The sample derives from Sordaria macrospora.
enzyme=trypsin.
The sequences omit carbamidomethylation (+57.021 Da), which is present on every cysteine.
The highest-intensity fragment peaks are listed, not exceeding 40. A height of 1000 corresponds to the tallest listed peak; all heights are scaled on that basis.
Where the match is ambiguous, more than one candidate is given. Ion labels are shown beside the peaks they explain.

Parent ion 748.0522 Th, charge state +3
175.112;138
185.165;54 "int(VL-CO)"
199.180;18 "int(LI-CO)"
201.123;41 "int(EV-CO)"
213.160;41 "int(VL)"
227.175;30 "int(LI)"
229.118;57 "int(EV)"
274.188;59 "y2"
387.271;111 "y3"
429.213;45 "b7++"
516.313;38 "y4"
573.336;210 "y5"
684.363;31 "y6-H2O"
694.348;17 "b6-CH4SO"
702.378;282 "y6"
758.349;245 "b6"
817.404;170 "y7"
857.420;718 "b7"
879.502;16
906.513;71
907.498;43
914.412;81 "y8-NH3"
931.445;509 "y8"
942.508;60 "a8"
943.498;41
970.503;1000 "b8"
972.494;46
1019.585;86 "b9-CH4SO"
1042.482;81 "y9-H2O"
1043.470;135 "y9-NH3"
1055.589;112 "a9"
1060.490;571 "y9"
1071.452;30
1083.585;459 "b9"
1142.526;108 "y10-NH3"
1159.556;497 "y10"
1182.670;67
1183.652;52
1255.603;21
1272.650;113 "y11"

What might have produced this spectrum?
M(ox)VRPEEVLIVENDEGEIVR (near certain, 99%)

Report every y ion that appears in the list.
y2, y3, y4, y5, y6, y7, y8, y9, y10 and y11.

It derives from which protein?
Importin N-terminal domain-containing protein (SMACR_02502, A0A8S8ZG42), residues 422 to 440.

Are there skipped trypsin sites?
There are none.

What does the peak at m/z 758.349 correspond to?
Ion: b6. m/z: 758.349. Corresponds to the first 6 residues (MVRPEE), charge 1+.